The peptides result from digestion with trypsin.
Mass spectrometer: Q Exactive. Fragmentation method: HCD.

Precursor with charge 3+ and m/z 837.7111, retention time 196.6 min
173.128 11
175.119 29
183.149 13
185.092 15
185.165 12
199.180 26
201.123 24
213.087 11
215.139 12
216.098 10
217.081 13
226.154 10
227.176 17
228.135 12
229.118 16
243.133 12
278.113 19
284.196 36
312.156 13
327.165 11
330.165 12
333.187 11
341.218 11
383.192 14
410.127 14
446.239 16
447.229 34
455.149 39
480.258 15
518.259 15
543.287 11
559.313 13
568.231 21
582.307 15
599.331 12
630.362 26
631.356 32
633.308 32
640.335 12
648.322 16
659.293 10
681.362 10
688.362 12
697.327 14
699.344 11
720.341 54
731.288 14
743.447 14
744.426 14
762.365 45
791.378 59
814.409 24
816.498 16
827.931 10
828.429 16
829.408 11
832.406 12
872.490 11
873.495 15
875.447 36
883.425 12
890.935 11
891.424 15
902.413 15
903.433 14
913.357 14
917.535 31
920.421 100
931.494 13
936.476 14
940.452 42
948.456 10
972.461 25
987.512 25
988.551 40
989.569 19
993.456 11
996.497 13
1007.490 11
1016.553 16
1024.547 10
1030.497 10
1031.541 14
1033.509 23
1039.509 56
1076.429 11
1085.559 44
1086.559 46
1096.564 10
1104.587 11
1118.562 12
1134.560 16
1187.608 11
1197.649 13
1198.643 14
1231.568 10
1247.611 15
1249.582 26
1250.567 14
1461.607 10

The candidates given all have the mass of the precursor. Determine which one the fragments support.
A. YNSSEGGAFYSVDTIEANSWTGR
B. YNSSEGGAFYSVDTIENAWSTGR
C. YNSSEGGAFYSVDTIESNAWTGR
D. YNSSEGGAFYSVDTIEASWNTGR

D

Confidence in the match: highly likely, 90%
Annotation:
920.421 → y8
791.378 → y7
720.341 → y6
447.229 → y4
633.308 → y5
175.119 → y1
1249.582 → y11
1033.509 → y9
278.113 → b2
1134.560 → y10
902.413 → y8-18
913.357 → b9
312.156 → DTI-18 internal
330.165 → DTI internal
333.187 → y3
1076.429 → b10
1231.568 → y11-18